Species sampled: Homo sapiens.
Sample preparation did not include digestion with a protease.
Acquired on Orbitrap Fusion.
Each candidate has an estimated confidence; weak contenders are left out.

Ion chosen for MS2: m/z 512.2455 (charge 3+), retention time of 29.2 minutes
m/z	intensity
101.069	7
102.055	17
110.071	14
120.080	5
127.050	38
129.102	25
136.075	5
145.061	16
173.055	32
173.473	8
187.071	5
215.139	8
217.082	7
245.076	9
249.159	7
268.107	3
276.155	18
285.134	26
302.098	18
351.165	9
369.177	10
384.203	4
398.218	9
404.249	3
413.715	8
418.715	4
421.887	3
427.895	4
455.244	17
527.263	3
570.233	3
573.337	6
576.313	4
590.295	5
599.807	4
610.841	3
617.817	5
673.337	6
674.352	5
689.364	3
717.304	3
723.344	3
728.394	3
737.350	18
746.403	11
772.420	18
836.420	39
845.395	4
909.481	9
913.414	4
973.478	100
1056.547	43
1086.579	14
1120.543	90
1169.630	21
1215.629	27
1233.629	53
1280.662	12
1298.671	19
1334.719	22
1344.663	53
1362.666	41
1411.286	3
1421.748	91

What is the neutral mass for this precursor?
The value is 1533.715 Da, the product of (m/z − 1.00728) and 3.

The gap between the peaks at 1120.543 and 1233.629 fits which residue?
Here the gap is 113.086, a match for leucine or isoleucine (L/I) with its residue mass of 113.084.

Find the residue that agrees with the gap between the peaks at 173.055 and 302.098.
Peak-to-peak difference 129.043; matches glutamate (E), residue mass 129.043.

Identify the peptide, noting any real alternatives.
  GDEIFHVDM(+15.99)AKKE [99%]

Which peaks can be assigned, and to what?
- y_8, 973.478
- y_9, 1120.543
- y_10, 1233.629
- y_11-H2O, 1344.663
- y_9-CH4SO, 1056.547
- y_11, 1362.666
- y_7, 836.420
- b_2, 173.055
- y_10-H2O, 1215.629
- int. FH, 285.134
- y_10-CH4SO, 1169.630
- y_11-CH4SO, 1298.671
- b_3, 302.098
- y_2, 276.155
- y_7-CH4SO, 772.420
- y_6, 737.350
- E immonium, 102.055
- a_2, 145.061
- H immonium, 110.071
- y_6²⁺, 369.177
- y_8-CH4SO, 909.481
- int. IFH, 398.218
- int. DE, 245.076
- int. DE-CO, 217.082
- F immonium, 120.080
- y_7²⁺, 418.715
- b_8, 913.414
- int. FHV, 384.203
- int. EIFH, 527.263
- y_3, 404.249

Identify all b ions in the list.
b2, b3 and b8.

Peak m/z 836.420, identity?
The peak at m/z 836.420 comes from y_7, that is, the last 7 residues (VDMAKKE), charge 1+.

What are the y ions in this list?
y2, y3, y6, y7, y8, y9, y10 and y11.